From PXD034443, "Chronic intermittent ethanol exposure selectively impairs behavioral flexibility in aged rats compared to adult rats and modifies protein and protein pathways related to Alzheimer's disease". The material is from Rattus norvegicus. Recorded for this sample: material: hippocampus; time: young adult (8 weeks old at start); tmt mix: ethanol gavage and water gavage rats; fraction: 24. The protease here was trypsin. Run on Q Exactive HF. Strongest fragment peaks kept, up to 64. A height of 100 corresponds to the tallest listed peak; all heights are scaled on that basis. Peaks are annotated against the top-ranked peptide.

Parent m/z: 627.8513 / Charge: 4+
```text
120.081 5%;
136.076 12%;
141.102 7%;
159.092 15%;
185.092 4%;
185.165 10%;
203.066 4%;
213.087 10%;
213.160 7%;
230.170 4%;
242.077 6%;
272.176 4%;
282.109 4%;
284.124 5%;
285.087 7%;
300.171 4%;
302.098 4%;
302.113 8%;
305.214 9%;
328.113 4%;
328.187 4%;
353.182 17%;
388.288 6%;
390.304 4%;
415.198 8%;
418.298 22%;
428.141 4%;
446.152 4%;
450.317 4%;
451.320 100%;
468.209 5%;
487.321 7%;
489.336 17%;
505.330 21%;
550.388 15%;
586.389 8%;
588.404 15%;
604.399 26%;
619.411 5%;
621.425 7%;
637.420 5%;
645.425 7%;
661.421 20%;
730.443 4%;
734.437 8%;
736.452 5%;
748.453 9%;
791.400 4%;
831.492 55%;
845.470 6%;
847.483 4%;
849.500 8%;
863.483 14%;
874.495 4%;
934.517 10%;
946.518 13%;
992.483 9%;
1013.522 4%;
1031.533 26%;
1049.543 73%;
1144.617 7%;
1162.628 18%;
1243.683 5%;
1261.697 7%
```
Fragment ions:
* 451.320 = y1 +K[TMTpro]
* 550.388 = y2 +V
* 621.425 = y3 +A
* 736.452 = y4 +D
* 418.298 = b1 +[TMTpro]-I
* 489.336 = b2 +A
* 588.404 = b3 +V
* 645.425 = b4 +G
* 847.483 = b6 +SD
* 934.517 = b7 +S
* 1049.543 = b8 +D
* 1162.628 = b9 +L
* 1261.697 = b10 +V
* 604.399 = y3-NH3
* 1031.533 = b8-H2O
* 1144.617 = b9-H2O
* 1243.683 = b10-H2O
* 390.304 = a1
* 185.092 = internal DP-CO
* 185.165 = internal LV-CO
* 203.066 = internal SD
* 213.087 = internal DP
* 213.160 = internal LV
* 272.176 = internal IW-CO
* 284.124 = internal PDA
* 300.171 = internal IW
* 302.113 = internal WD
* 328.113 = internal DPD
* 328.187 = internal DLV
* 415.198 = internal IWD
* 159.092 = immonium W
* 305.214 = cleaved tag
Proposed sequence: [TMTpro]-IAVGSDSDLVIWDPDAVK[TMTpro] (prob. 0.99)
PTMs: a TMTpro tag on the N-terminus and a TMTpro tag on K18
Order not fixed by the main ion series: S5-D6, I11-P14